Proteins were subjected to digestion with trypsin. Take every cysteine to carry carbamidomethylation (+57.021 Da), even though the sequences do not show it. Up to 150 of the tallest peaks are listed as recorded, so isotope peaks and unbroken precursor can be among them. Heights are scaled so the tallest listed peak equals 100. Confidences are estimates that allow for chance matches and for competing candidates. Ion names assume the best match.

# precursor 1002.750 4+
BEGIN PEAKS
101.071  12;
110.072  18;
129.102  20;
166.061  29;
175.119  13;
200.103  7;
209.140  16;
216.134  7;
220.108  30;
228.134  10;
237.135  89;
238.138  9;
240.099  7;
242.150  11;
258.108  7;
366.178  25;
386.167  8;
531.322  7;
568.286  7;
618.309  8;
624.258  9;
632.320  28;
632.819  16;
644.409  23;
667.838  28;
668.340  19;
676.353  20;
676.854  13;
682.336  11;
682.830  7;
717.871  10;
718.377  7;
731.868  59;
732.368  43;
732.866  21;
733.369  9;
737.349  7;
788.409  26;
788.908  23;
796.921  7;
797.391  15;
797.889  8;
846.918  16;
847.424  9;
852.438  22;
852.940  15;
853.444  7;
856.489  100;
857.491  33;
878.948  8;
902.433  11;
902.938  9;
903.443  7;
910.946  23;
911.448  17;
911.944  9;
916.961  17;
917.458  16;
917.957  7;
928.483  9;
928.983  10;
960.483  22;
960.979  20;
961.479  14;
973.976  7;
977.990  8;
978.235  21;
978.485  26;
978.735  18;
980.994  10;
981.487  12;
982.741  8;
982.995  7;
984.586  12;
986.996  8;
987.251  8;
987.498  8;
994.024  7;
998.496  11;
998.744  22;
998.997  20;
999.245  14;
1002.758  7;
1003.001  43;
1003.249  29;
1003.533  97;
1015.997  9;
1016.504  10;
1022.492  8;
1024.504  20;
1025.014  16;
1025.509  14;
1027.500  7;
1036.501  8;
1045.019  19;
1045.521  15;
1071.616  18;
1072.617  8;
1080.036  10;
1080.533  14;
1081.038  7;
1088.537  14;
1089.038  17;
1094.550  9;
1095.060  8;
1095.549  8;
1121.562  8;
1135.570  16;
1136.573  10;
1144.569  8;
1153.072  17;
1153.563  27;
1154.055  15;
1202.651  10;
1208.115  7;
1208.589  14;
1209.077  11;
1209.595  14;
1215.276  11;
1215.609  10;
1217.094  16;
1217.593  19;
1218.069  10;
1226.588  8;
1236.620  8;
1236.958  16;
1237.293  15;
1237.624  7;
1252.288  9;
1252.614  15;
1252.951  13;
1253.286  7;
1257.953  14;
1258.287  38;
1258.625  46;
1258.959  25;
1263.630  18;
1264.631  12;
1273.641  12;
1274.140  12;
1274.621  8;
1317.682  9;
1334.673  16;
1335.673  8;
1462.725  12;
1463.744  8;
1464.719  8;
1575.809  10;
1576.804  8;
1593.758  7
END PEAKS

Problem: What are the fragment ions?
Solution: 175.119 y1 | 531.322 y5 | 644.409 y6 | 856.489 y8 | 984.586 y9 | 1071.616 y10 | 1202.651 y11 | 1317.682 y12 | 1464.719 y13 | 1593.758 y14 | 797.391 y14 2+ | 846.918 y15 2+ | 910.946 y16 2+ | 960.483 y17 2+ | 1024.504 y18 2+ | 1088.537 y19 2+ | 1153.072 y20 2+ | 1217.094 y21 2+ | 1273.641 y22 2+ | 1257.953 y32 3+ | 237.135 b2 | 366.178 b3 | 624.258 b5 | 737.349 b6 | 1022.492 b8 | 1135.570 b9 | 568.286 b9 2+ | 1263.630 b10 | 632.320 b10 2+ | 1334.673 b11 | 667.838 b11 2+ | 1462.725 b12 | 731.868 b12 2+ | 1575.809 b13 | 788.409 b13 2+ | 852.438 b14 2+ | 916.961 b15 2+ | 980.994 b16 2+ | 1045.019 b17 2+ | 1094.550 b18 2+ | 1208.115 b20 2+ | 878.948 y16-CH4SO 2+ | 902.433 y16-NH3 2+ | 928.483 y17-CH4SO 2+ | 1015.997 y18-NH3 2+ | 1080.036 y19-NH3 2+ | 1208.589 y21-NH3 2+ | 1036.501 b17-NH3 2+ | 209.140 a2 | 998.496 p-NH3 4+ | 200.103 QA internal | 216.134 SK internal | 228.134 QV internal | 240.099 QE-H2O internal | 242.150 LQ internal | 258.108 QE internal | 386.167 QEQ internal | 101.071 Imm-Q | 110.072 Imm-H | 238.138 b2 isotope | 632.819 b10 2+ isotope | 668.340 b11 2+ isotope | 732.368 b12 2+ isotope | 732.866 b12 2+ 2nd isotope | 733.369 b12 2+ 3rd isotope | 788.908 b13 2+ isotope | 797.889 y14 2+ isotope | 847.424 y15 2+ isotope | 852.940 b14 2+ isotope | 853.444 b14 2+ 2nd isotope | 857.491 y8 isotope | 902.938 y16-NH3 2+ isotope | 903.443 y16-NH3 2+ 2nd isotope | 911.448 y16 2+ isotope | 911.944 y16 2+ 2nd isotope | 917.458 b15 2+ isotope | 917.957 b15 2+ 2nd isotope | 928.983 y17-CH4SO 2+ isotope | 960.979 y17 2+ isotope | 961.479 y17 2+ 2nd isotope | 981.487 b16 2+ isotope | 998.744 p-NH3 4+ isotope | 998.997 p-NH3 4+ 2nd isotope | 999.245 p-NH3 4+ 3rd isotope | 1016.504 y18-NH3 2+ isotope | 1025.014 y18 2+ isotope | 1025.509 y18 2+ 2nd isotope | 1045.521 b17 2+ isotope | 1072.617 y10 isotope | 1080.533 y19-NH3 2+ isotope | 1081.038 y19-NH3 2+ 2nd isotope | 1089.038 y19 2+ isotope | 1095.060 b18 2+ isotope | 1136.573 b9 isotope | 1217.593 y21 2+ isotope | 1258.287 y32 3+ isotope | 1258.625 y32 3+ 2nd isotope | 1258.959 y32 3+ 3rd isotope | 1264.631 b10 isotope | 1274.140 y22 2+ isotope | 1335.673 b11 isotope | 1576.804 b13 isotope

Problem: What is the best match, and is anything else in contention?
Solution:
  VHEEEIRELQAQLQEQQVQVEM(ox)DMSKPDLTAALR	confident

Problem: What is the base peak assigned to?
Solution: m/z 856.489 is assigned as y8, that is, the last 8 residues (PDLTAALR), charge 1+.

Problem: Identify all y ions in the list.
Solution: y1, y5, y6, y8, y9, y10, y11, y12, y13, y14, y15, y16, y17, y18, y19, y20, y21, y22 and y32.